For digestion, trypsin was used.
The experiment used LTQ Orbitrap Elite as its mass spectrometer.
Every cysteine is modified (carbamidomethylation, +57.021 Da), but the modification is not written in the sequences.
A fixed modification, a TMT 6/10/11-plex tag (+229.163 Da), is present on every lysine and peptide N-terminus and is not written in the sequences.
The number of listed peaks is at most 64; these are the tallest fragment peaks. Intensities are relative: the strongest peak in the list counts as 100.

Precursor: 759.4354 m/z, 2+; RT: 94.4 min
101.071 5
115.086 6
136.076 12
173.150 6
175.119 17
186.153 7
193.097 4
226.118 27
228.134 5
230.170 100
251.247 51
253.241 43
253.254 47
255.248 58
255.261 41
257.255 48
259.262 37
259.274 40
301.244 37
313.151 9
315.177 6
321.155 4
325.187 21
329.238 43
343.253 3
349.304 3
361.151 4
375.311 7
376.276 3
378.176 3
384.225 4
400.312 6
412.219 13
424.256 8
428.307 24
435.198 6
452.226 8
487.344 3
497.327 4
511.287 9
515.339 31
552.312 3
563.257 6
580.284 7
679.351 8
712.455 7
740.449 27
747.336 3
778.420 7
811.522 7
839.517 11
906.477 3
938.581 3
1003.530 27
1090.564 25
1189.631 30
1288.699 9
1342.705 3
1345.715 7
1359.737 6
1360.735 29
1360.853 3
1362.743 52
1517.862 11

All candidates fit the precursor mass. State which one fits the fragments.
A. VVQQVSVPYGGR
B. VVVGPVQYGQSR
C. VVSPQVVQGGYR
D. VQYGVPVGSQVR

Candidate C, VVSPQVVQGGYR. b and y ions matched to peaks: 6 for A, 5 for B, 15 for C and 3 for D.

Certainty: confident
Fragment annotation:
immonium Q 101.071
immonium Y 136.076
y1 175.119
whole tag 230.170
a1 301.244
int SPQ 313.151
y2-NH3 321.155
int PQV 325.187
b1 329.238
y3-NH3 378.176
int VVQG 384.225
a2 400.312
int VSPQ 412.219
int PQVV 424.256
b2 428.307
y4-NH3 435.198
y4 452.226
a3 487.344
b3-H2O 497.327
b3 515.339
int PQVVQ 552.312
y5-NH3 563.257
y5 580.284
y6 679.351
a5 712.455
b5 740.449
y7 778.420
a6 811.522
b6 839.517
y8 906.477
b7 938.581
y9 1003.530
y10 1090.564
y11 1189.631
precursor 1517.862